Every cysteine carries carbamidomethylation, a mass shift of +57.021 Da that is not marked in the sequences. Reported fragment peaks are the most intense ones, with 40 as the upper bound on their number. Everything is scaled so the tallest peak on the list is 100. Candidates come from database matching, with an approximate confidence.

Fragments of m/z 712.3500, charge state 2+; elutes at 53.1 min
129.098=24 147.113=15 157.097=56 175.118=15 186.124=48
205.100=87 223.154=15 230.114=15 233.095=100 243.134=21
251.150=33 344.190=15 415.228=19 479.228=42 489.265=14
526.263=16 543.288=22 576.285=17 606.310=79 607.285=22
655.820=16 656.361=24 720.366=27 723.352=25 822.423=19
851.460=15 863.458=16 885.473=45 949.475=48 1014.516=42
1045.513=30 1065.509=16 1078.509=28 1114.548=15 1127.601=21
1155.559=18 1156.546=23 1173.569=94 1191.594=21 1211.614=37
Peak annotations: {"147.113": "y1 +K", "479.228": "y4 +ANM[Oxidation]", "607.285": "y5 +Q", "720.366": "y6 +I", "949.475": "y8 +TQ", "1078.509": "y9 +E", "1191.594": "y10 +I", "233.095": "b2 +TM", "344.190": "y3-CH4SO", "415.228": "y4-CH4SO", "543.288": "y5-CH4SO", "885.473": "y8-CH4SO", "1014.516": "y9-CH4SO", "1127.601": "y10-CH4SO", "205.100": "a2"}
Putative IDs:
- TMIETQIQANM[Oxidation]K, 0.99
Formula: C58H102N16O21S2
Monoisotopic mass: 1422.6847 Da
Explained intensity: 44%
Backbone bonds with an ion: 7 of 11
Neutral mass: 1422.685 Da

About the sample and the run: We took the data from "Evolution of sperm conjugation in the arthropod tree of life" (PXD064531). Sample conditions: organism: Cuerna striata; material: spermatostyles (pooled from several males); extract: SDS-PAGE gel slice, in-gel tryptic digest; fraction: gel slice 2. Proteolysis was carried out with trypsin. Source instrument: Orbitrap Fusion Lumos.